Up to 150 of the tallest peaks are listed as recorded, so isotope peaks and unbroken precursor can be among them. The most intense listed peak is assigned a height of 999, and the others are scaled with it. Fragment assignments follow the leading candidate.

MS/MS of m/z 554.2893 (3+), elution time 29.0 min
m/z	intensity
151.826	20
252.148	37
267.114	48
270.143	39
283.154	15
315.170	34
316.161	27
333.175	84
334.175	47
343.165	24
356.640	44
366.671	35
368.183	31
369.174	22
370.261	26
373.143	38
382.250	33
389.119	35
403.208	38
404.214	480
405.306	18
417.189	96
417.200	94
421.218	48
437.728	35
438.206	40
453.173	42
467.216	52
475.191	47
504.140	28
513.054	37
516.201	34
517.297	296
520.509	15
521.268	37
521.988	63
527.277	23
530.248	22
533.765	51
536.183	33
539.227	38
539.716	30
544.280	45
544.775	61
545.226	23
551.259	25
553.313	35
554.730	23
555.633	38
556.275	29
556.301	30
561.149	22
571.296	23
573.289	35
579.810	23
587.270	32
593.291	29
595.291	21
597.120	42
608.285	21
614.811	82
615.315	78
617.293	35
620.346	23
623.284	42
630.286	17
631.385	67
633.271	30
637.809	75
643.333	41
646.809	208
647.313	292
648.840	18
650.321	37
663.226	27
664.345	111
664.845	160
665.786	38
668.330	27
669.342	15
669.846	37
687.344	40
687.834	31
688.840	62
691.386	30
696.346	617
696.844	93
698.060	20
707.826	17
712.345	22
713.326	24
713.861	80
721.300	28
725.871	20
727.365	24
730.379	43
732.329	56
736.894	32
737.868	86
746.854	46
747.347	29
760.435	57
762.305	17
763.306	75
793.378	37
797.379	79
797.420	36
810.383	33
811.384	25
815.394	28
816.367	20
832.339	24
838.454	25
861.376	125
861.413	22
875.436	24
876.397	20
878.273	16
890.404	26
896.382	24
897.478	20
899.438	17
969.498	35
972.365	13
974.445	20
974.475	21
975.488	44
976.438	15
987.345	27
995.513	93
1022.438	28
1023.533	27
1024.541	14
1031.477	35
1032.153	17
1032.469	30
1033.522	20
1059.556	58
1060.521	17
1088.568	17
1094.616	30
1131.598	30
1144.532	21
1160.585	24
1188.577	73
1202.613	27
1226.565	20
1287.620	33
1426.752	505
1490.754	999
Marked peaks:
315.170,y3-H2O
333.175,y3
403.208,int VM[Oxidation]R
404.214,y4
437.728,y8^2
516.201,int RDDE
517.297,y5
573.289,y10^2
614.811,y11-CH4SO^2
615.315,y11-CH4SO^2 13C
637.809,y11-H2O^2
646.809,y11^2
647.313,y11^2 13C
664.345,y12-CH4SO^2
664.845,b12^2
687.344,y12-H2O^2
687.834,y12-NH3^2
696.346,y12^2
696.844,y12^2 13C
1031.477,b9
1426.752,y13-CH4SO
1490.754,y13
Peptide call: GIVVM[Oxidation]RDDEIIAEGK
Probability correct: 99%
Explained intensity: 50% | Backbone bonds with an ion: 9 of 14 | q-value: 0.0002 | Precursor neutral mass: 1659.846 Da

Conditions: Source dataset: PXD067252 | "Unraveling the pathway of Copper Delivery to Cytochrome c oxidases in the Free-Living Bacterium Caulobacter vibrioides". Source organism: Caulobacter vibrioides NA1000. The sample: strain: NA1000; material: whole cells. The protein sample was treated with trypsin for digestion. The measurements were made on timsTOF Pro.